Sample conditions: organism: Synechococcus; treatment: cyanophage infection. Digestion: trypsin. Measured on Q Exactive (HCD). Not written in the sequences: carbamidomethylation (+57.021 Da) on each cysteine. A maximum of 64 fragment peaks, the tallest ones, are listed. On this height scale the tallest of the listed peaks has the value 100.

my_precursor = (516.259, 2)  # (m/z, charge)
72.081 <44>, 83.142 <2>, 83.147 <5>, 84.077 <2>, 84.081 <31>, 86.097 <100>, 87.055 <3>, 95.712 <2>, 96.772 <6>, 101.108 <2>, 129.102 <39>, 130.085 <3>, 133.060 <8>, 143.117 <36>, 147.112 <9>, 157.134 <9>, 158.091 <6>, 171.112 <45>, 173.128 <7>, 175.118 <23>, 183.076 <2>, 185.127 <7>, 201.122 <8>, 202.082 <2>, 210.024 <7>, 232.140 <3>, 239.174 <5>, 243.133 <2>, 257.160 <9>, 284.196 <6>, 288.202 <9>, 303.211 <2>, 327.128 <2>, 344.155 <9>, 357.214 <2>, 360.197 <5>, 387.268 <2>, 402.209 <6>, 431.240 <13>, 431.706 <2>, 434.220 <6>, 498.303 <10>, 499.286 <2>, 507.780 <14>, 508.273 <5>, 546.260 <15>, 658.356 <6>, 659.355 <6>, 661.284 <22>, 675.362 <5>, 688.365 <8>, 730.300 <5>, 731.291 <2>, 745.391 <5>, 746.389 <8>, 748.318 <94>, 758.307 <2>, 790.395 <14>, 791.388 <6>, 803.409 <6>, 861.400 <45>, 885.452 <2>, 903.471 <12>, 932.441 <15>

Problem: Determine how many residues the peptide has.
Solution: Residue count: 10.

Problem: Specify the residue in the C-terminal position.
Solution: R, that is, arginine.

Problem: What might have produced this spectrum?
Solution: VAISDN[Deamidated]AQGR, confident, 99%

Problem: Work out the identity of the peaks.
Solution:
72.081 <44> immonium V, 83.142 <2> unassigned, 83.147 <5> unassigned, 84.077 <2> unassigned, 84.081 <31> unassigned, 86.097 <100> immonium L/I, 87.055 <3> unassigned, 95.712 <2> unassigned, 96.772 <6> unassigned, 101.108 <2> unassigned, 129.102 <39> unassigned, 130.085 <3> unassigned, 133.060 <8> unassigned, 143.117 <36> a2, 147.112 <9> unassigned, 157.134 <9> internal AI-CO, 158.091 <6> y1-NH3, 171.112 <45> b2, 173.128 <7> internal IS-CO, 175.118 <23> y1, 183.076 <2> unassigned, 185.127 <7> internal AI, 201.122 <8> internal IS, 202.082 <2> unassigned, 210.024 <7> unassigned, 232.140 <3> y2, 239.174 <5> unassigned, 243.133 <2> unassigned, 257.160 <9> unassigned, 284.196 <6> b3, 288.202 <9> unassigned, 303.211 <2> unassigned, 327.128 <2> unassigned, 344.155 <9> unassigned, 357.214 <2> unassigned, 360.197 <5> y3, 387.268 <2> unassigned, 402.209 <6> unassigned, 431.240 <13> unassigned, 431.706 <2> unassigned, 434.220 <6> unassigned, 498.303 <10> unassigned, 499.286 <2> unassigned, 507.780 <14> unassigned, 508.273 <5> unassigned, 546.260 <15> y5, 658.356 <6> unassigned, 659.355 <6> unassigned, 661.284 <22> y6, 675.362 <5> unassigned, 688.365 <8> unassigned, 730.300 <5> unassigned, 731.291 <2> y7-NH3, 745.391 <5> unassigned, 746.389 <8> unassigned, 748.318 <94> y7, 758.307 <2> unassigned, 790.395 <14> unassigned, 791.388 <6> unassigned, 803.409 <6> unassigned, 861.400 <45> y8, 885.452 <2> unassigned, 903.471 <12> unassigned, 932.441 <15> y9

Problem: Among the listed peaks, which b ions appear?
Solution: b2 and b3.

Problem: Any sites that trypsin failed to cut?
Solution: No, none.